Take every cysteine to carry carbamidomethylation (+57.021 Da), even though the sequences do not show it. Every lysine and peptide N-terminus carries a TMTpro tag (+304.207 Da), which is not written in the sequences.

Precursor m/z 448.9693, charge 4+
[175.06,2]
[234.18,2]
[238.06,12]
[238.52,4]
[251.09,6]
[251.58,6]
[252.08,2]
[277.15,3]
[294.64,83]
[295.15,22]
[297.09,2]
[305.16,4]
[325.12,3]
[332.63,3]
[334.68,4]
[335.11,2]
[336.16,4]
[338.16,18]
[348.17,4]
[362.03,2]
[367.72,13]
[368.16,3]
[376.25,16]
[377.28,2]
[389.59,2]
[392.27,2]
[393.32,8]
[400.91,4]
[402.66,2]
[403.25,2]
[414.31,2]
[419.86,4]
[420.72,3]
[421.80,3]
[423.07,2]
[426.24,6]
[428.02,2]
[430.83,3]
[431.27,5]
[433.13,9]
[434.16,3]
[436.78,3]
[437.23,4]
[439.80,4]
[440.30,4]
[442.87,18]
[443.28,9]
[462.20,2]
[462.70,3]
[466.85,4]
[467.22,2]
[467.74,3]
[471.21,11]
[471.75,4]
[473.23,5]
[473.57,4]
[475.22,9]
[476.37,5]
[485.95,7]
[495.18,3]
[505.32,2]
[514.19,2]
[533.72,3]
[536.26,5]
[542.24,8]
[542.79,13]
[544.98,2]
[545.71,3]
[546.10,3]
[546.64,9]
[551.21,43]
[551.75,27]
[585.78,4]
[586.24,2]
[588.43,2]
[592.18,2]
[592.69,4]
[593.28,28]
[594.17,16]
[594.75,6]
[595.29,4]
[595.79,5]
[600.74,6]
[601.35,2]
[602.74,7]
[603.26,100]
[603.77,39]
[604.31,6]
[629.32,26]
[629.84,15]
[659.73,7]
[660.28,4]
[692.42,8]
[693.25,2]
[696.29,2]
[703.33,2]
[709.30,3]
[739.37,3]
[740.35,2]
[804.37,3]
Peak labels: 175.06 -> y1; 338.16 -> y2; 475.22 -> y3; 238.06 -> y3++; 294.64 -> y4++; 804.37 -> y6; 471.21 -> y7++; 551.21 -> y8++; 629.32 -> y10++; 376.25 -> b1; 536.26 -> b2; 593.28 -> b3; 692.42 -> b4; 603.26 -> b8++; 377.28 -> b1 M+1; 693.25 -> b4 M+1
Sequence: ACGVCHTDLHYR, 99%
Modified residues: only the fixed ones | Elemental formula: C69[13C]7H118N22[15N]2O22S2 | Precursor error: +0.6 ppm | Cleavages seen: 10 of 11 | Specificity: one end was not made by the enzyme | Order taken from the database: T7-D8

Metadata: Organism of origin: Streptomyces formicae. The sample: material: whole-cell biomass; medium: SFM agar; time: 5 days growth. Protein digestion was performed with trypsin. Instrument and fragmentation method: Orbitrap Eclipse, CID. Low-resolution MS/MS; allow 0.5 m/z on fragment masses.